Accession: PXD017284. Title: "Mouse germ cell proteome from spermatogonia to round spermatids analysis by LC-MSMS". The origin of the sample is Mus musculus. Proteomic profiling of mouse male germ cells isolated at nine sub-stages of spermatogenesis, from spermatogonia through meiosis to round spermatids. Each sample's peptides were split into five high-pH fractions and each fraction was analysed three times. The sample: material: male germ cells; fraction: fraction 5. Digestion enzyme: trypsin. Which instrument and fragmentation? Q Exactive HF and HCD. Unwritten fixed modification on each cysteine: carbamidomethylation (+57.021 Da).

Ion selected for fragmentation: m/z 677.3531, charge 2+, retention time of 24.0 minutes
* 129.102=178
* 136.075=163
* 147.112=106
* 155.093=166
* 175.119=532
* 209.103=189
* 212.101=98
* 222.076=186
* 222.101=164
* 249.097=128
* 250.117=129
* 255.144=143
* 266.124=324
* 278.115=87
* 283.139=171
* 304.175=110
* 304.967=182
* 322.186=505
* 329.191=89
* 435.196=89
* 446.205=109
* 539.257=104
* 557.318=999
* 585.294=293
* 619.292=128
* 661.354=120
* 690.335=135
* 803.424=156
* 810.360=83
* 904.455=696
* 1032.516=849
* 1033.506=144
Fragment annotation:
y1: 175.119
y5: 619.292
y6: 690.335
y7: 803.424
y8: 904.455
y9: 1032.516
y10++: 585.294
b3: 322.186
b3-H2O: 304.175
internal-AH: 209.103
internal-HQ: 266.124
Candidate: IAHQTIANMQAR
How sure: near certain, 99%
Elemental formula: C56H96N20O17S; Precursor mass error: -4.9 ppm; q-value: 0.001; Observed mass: 1352.692 Da; Order not fixed by the main ion series: I1-A2, N8-A11